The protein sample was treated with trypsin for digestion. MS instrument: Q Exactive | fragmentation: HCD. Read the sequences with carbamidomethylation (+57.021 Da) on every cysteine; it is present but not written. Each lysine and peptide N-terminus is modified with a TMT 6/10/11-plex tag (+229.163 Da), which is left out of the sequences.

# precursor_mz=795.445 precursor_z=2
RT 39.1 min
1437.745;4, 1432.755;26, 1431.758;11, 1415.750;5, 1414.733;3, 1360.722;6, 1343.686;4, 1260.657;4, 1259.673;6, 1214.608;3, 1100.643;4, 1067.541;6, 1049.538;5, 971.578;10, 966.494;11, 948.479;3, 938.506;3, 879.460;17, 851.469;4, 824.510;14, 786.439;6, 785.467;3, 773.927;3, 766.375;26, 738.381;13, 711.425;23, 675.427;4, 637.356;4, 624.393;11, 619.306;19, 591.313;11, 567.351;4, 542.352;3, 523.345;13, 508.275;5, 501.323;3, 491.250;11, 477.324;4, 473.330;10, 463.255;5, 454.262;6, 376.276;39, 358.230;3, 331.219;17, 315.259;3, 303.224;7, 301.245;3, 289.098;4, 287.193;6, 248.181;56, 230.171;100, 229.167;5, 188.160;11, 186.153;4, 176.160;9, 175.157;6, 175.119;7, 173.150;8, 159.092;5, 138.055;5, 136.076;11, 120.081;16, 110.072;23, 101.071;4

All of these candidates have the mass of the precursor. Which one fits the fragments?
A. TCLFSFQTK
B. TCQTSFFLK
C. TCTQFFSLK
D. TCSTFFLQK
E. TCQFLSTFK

Answer: E
Totals of matched b and y ions: 6 for A, 7 for B, 5 for C, 5 for D and 15 for E.

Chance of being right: 0.99
Fragment matches:
230.17,tag ion
376.28,y1
766.38,b4
711.43,y4
619.31,b3
879.46,b5
331.22,b1
120.08,imm F
824.51,y5
738.38,a4
523.35,y2
966.49,b6
624.39,y3
591.31,a3
491.25,b2
971.58,y6
303.22,a1
786.44,precursor-H2O^2+
1067.54,b7
1259.67,y8
1049.54,b7-H2O
463.26,a2
289.10,int(CQ)
851.47,a5
101.07,imm Q
948.48,b6-H2O
1214.61,b8